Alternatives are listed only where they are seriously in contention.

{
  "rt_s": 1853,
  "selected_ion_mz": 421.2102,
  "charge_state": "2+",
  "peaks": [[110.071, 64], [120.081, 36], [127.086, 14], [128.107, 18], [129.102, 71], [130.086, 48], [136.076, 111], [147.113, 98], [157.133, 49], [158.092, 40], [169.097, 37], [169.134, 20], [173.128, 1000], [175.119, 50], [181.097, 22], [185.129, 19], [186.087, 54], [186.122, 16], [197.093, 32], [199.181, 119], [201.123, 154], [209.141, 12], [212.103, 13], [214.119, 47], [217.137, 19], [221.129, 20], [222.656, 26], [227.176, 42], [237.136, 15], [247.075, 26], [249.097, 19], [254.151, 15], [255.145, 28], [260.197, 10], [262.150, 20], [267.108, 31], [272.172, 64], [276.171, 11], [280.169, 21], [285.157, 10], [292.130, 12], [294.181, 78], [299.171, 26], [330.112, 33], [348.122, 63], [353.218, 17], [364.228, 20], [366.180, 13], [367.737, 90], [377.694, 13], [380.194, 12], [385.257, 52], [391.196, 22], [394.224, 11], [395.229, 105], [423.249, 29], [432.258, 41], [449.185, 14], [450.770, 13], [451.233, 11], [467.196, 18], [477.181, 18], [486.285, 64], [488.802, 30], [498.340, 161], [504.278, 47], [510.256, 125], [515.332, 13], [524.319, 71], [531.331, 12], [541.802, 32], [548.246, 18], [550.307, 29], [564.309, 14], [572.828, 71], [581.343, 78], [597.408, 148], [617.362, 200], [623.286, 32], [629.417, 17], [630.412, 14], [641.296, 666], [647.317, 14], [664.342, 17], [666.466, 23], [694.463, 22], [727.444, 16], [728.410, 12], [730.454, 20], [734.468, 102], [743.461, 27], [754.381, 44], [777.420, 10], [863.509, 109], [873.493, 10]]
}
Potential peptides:
- SLMDTFK (confident, 99%)
Theoretical neutral mass: 840.4051 Da
Explained intensity: 47%
Bonds covered: 6 of 6
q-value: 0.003
From protein: Putative epidermal retinol dehydrogenase 2 (sdr16c5a, A0A2U9BM19)
Peptide ends: one end was not made by the enzyme
Order taken from the database: none
Annotation: {"147.113": "y1", "294.181": "y2", "395.229": "y3", "510.256": "y4", "641.296": "y5", "754.381": "y6", "377.694": "y6^2", "201.123": "b2", "129.102": "y1-H2O", "130.086": "y1-NH3", "276.171": "y2-H2O", "623.286": "y5-H2O", "173.128": "a2", "247.075": "internal-MD", "330.112": "internal-MDT-H2O", "348.122": "internal-MDT", "120.081": "immonium F"}

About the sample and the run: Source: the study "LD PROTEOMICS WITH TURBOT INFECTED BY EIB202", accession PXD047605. Derived from Scophthalmus maximus. Sample conditions: material: liver lipid droplets; time: 48 hours post-injection; treatment: PBS injection (control). The proteins were cleaved with trypsin. The measurements used Q Exactive HF as the mass spectrometer and HCD for fragmentation.